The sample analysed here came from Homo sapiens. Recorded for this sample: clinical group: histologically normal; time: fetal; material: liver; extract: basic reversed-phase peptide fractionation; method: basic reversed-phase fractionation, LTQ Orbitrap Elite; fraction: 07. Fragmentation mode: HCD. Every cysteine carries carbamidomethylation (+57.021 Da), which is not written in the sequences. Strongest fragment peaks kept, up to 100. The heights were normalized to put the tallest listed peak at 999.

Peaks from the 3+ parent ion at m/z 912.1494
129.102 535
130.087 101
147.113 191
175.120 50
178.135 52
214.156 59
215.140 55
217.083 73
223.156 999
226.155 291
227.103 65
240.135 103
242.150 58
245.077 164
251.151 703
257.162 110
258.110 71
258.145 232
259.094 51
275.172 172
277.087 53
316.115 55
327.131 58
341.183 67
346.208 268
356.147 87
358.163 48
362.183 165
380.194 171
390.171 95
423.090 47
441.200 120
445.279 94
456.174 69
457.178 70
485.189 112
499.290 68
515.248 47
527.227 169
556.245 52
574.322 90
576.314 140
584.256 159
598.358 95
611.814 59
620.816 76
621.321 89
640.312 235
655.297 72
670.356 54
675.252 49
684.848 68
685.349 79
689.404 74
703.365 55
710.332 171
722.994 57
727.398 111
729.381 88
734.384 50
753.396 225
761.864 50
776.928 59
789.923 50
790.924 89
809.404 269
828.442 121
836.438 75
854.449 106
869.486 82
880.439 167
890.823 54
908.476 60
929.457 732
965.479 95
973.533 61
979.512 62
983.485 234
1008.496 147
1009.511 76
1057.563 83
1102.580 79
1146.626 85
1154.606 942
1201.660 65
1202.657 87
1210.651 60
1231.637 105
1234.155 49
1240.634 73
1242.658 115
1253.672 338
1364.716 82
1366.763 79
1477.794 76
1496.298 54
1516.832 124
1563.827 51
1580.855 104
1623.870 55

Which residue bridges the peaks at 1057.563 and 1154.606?
The difference is 97.043, which corresponds to proline (P), residue mass 97.053.

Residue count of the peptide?
Length: 23 residues.

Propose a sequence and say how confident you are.
1. HIEM[+15.9949]ILTEKEQIVPKPEEEVAQK - 99%

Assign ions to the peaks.
129.102: y(1)-H2O | 130.087: y(1)-NH3 | 147.113: y(1) | 214.156: int(QI-CO) | 215.140: int(LT) | 223.156: a(2) | 226.155: int(PK) | 227.103: int(PE) | 242.150: int(QI) | 251.151: b(2) | 257.162: y(2)-H2O | 258.110: int(EQ) | 258.145: y(2)-NH3 | 259.094: int(EE) | 275.172: y(2) | 277.087: int(EM[+15.9949]) | 346.208: y(3) | 356.147: int(PEE) | 358.163: int(EEV) | 362.183: b(3)-H2O | 380.194: b(3) | 390.171: int(IEM[+15.9949]) | 445.279: y(4) | 485.189: int(PEEE) | 499.290: int(KEQI) | 515.248: int(EKEQ) | 527.227: b(4) | 574.322: y(5) | 576.314: b(5)-CH4SO | 584.256: int(PEEEV) | 611.814: b(10)-H2O²⁺ | 620.816: b(10)²⁺ | 621.321: b(10)²⁺ M+1 | 640.312: b(5) | 655.297: int(PEEEVA) | 684.848: b(11)²⁺ | 685.349: y(6)-H2O | 689.404: b(6)-CH4SO | 703.365: y(6) | 753.396: b(6) | 790.924: b(13)²⁺ | 836.438: b(7)-H2O | 854.449: b(7) | 890.823: precursor-CH4SO³⁺ | 929.457: y(8) | 965.479: b(8)-H2O | 983.485: b(8) | 1057.563: y(9) | 1154.606: y(10) | 1210.651: y(21)-CH4SO²⁺ | 1234.155: y(21)-NH3²⁺ | 1240.634: b(10) | 1242.658: y(21)²⁺ | 1253.672: y(11) | 1366.763: y(12) | 1477.794: y(13)-NH3 | 1563.827: b(13)-NH3 | 1580.855: b(13) | 1623.870: y(14)

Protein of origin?
Large ribosomal subunit protein uL22 (RPL17, P18621), residues 145 to 167.

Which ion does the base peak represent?
The m/z 223.156 peak is a(2), meaning the first 2 residues (HI), charge 1+, minus CO.

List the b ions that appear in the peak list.
b2, b3, b4, b5, b6, b7, b8, b10, b11 and b13.

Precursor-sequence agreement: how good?
The expected m/z is 912.1492, making the error +0.2 ppm.